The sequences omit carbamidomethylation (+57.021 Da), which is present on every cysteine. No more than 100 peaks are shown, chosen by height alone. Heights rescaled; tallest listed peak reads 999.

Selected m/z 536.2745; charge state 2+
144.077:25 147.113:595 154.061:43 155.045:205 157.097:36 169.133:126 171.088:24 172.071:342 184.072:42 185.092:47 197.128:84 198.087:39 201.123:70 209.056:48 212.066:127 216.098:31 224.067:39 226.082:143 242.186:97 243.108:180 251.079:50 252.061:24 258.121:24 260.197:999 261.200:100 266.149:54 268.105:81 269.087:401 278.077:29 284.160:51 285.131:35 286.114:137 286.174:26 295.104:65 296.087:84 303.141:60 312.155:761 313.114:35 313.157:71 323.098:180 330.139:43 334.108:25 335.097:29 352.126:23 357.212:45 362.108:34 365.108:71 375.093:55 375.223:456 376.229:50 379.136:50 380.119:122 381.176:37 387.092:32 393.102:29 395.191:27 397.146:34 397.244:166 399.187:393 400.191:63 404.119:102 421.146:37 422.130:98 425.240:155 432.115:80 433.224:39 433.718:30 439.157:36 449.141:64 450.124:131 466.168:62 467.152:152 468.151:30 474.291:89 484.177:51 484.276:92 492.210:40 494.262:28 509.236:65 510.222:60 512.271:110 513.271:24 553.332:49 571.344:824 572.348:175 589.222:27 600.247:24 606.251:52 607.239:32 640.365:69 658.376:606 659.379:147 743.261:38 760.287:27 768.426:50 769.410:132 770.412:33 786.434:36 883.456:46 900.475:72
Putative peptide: GNNQSPVDIK (secure, 99%)
PTMs: none | Monoisotopic mass: 1070.5356 Da | Source protein: Carbonic anhydrase 1 (CA1, P00915) | Protein positions: 26-35 | Taxon: Homo sapiens | Precursor neutral mass: 1070.534 Da
Assignments: 144.077 [a2], 147.113 [y1], 154.061 [b2-H2O], 155.045 [b2-NH3], 157.097 [internal SP-CO], 169.133 [internal PV-CO], 172.071 [b2], 185.092 [internal SP], 197.128 [internal PV], 198.087 [internal QS-H2O], 216.098 [internal QS], 242.186 [y2-H2O], 243.108 [internal NQ], 258.121 [a3], 260.197 [y2], 261.200 [y2 13C], 266.149 [internal SPV-H2O], 268.105 [b3-H2O], 269.087 [b3-NH3], 284.160 [internal SPV], 286.114 [b3], 286.174 [y5 2+], 312.155 [internal PVD], 313.157 [internal PVD 13C], 330.139 [internal NQS], 357.212 [y3-H2O], 375.223 [y3], 376.229 [y3 13C], 397.146 [b4-NH3], 399.187 [internal SPVD], 400.191 [internal SPVD 13C], 425.240 [internal PVDI], 474.291 [y4], 484.177 [b5-NH3], 553.332 [y5-H2O], 571.344 [y5], 572.348 [y5 13C], 640.365 [y6-H2O], 658.376 [y6], 659.379 [y6 13C], 768.426 [y7-H2O], 769.410 [y7-NH3], 770.412 [y7-NH3 13C], 786.434 [y7], 883.456 [y8-NH3], 900.475 [y8]

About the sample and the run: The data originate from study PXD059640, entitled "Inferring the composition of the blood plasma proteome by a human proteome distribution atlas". The material is from Homo sapiens. Enzyme: trypsin. Fragmentation: HCD; instrument: Q Exactive.